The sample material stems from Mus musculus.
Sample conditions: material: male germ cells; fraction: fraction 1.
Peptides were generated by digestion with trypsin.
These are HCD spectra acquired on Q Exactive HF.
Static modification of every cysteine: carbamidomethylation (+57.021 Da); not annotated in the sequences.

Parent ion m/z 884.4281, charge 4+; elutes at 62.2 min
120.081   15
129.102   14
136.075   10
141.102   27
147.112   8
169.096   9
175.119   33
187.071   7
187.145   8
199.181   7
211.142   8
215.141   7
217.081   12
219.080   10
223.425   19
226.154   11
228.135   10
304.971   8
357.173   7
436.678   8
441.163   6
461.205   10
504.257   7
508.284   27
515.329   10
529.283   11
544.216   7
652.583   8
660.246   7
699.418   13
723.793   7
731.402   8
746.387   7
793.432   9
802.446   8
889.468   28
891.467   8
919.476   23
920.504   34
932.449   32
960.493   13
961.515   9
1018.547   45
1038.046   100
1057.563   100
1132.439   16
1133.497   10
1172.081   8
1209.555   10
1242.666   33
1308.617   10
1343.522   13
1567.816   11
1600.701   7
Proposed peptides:
  SEGEGEAATADGGAASVPGAGPKPWQVPASASEVQIR [fairly high]
Elemental formula: C150H236N44O55; Precursor mass error: -5.4 ppm; Protein: BRISC and BRCA1-A complex member 1 (Babam1, Q3UI43); Position in protein: 53-89
Peak labels: 1057.563 (y10); 1038.046 (y20++); 175.119 (y1); 889.468 (y8); 141.102 (int PA-CO); 508.284 (int PGAGPK); 1132.439 (b13); 960.493 (y9); 1343.522 (b16-H2O); 217.081 (b2); 1567.816 (y14); 226.154 (int PK); 529.283 (y10++); 515.329 (y4); 228.135 (int QV); 169.096 (int PA); 802.446 (y7); 731.402 (y6); 660.246 (b7); 187.071 (int EG); 357.173 (int EVQ)